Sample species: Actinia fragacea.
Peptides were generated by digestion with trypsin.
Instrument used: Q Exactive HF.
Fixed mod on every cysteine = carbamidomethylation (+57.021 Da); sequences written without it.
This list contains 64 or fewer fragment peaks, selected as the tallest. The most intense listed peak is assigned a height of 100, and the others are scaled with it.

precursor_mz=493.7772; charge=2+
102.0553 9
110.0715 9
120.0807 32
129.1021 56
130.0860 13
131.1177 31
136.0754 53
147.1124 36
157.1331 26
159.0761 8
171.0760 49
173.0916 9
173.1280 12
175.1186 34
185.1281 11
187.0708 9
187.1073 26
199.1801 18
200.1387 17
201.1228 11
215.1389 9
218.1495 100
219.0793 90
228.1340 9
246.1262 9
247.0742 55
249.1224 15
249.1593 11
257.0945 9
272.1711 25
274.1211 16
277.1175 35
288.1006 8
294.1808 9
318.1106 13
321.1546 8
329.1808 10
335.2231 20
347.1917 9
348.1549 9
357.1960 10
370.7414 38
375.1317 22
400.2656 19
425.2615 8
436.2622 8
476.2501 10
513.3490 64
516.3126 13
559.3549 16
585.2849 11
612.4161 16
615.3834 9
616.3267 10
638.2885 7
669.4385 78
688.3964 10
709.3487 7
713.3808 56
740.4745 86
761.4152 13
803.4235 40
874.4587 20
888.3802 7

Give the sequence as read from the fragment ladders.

The neutral mass is 985.540 Da for the 2+ precursor at m/z 493.7772.

Starting from water plus a proton (19.018), the y series reads from the C-terminus:
y1 175.1186: +156.1008 = R
y2 272.1711: +97.0525 = P
y3 400.2656: +128.0945 = K
y4 513.3490: +113.0834 = L/I
y5 612.4161: +99.0671 = V
y6 669.4385: +57.0224 = G
y7 740.4745: +71.0360 = A
Whole peptide (MH+) minus the last y ion: 246.07 = possibly D + M

Beginning at a proton (1.007), read the b ions from the N-terminus:
b2 247.0742: +246.0669 = possibly D + M
b3 318.1106: +71.0364 = A
b4 375.1317: +57.0211 = G

These singly charged ions give only part of the sequence: {246.0669}AGVLKPR. L stands for leucine or isoleucine, which have the same mass.

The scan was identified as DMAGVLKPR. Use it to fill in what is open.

246.0669 Da is DM, whose residues add up to 246.067.
Calculated mass 985.538 Da; observed 985.540 Da.

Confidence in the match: confident
Assigned peaks: y1+ +R at 175.1186 | y2+ +P at 272.1711 | y3+ +K at 400.2656 | y4+ +L at 513.3490 | y5+ +V at 612.4161 | y6+ +G at 669.4385 | y6++ at 335.2231 | y7+ +A at 740.4745 | y7++ at 370.7414 | y8++ +M at 436.2622 | b2+ +DM at 247.0742 | b3+ +A at 318.1106 | b4+ +G at 375.1317 | a2+ at 219.0793 | AGV internal at 228.1340